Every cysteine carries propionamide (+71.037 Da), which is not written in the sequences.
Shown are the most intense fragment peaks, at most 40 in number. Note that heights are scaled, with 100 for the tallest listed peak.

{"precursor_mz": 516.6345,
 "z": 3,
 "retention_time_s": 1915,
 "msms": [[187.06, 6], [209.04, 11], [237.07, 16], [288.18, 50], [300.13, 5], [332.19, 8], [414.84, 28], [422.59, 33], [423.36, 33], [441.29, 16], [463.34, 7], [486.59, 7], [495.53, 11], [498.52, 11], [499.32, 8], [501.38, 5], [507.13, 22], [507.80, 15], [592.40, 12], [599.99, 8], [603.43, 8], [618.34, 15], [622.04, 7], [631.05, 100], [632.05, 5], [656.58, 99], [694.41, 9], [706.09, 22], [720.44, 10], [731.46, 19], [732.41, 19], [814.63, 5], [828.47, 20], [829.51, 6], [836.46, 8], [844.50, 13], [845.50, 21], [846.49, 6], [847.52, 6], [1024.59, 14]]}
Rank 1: HVLIEKPITNDLR - 0.99
Mass error: -0.9 ppm; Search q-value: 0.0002
Explained peaks:
237.07 b2
288.18 y2
332.19 b3-H2O
414.84 y7++
463.34 b4
507.80 b9-NH3++ or b9-H2O++
592.40 b5
599.99 y10++
618.34 y5
622.04 b11-H2O++
631.05 b11++
656.58 y11++
706.09 y12++
720.44 b6
731.46 y6
828.47 y7
829.51 y7 13C

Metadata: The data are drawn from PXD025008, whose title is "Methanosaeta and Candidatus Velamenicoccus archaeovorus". Digestion was done with trypsin. Spectra were acquired by CID fragmentation; the instrument was LTQ Orbitrap Velos. Fragments were measured at unit resolution, so match them within 0.5 m/z.